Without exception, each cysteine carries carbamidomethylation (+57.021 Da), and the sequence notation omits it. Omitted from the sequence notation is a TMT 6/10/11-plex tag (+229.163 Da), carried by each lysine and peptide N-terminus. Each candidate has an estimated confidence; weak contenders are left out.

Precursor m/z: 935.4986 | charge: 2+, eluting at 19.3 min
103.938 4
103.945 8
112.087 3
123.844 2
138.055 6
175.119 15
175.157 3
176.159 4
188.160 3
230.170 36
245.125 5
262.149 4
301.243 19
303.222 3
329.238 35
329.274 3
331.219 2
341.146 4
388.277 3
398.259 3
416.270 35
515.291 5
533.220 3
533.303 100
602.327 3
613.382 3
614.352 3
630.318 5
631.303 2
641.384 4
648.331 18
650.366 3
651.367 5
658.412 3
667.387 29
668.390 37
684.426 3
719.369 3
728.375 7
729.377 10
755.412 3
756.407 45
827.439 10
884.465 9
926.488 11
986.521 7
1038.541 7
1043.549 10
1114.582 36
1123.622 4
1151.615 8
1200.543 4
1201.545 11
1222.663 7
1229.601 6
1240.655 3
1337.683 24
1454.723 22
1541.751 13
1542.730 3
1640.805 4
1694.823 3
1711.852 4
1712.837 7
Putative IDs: {"VSPQDAGPGLAN(deam)GTLSR": 0.99}
Monoisotopic mass: 1868.9795 Da
Mass error: +1.7 ppm
Protein's organism: Gallus gallus
Order not fixed by the main ion series: P3-Q4, P8-G9, G13-L15
Marked peaks: [(175.119, "y1"), (262.149, "y2"), (533.303, "y5"), (648.331, "y6"), (719.369, "y7"), (986.521, "y10"), (1043.549, "y11"), (1114.582, "y12"), (1229.601, "y13"), (1454.723, "y15"), (1541.751, "y16"), (329.238, "b1"), (416.270, "b2"), (641.384, "b4"), (756.407, "b5"), (827.439, "b6"), (884.465, "b7"), (1038.541, "b9"), (1151.615, "b10"), (1222.663, "b11"), (1337.683, "b12"), (245.125, "y2-NH3"), (515.291, "y5-H2O"), (630.318, "y6-H2O"), (631.303, "y6-NH3"), (398.259, "b2-H2O"), (301.243, "a1"), (388.277, "a2"), (613.382, "a4"), (1123.622, "a10"), (926.488, "prec-H2O(2+)"), (341.146, "int. PQD"), (112.087, "Imm-R-NH3"), (230.170, "whole tag")]

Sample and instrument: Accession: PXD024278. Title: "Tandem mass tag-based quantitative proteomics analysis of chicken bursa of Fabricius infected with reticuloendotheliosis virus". The sample comes from Gallus gallus. Bursa ground in liquid nitrogen, TCA/acetone precipitation, SDS lysis, trypsin digestion, TMT labelling and pooling, high-pH reversed-phase fractionation into 6 fractions; nanoLC (EASY-nLC 1000) Q Exactive Plus DDA. Sample conditions: strain: specific-pathogen-free chicken; material: bursa of Fabricius; fraction: 8. Cleavage enzyme: trypsin. Data were collected with HCD fragmentation on Q Exactive Plus.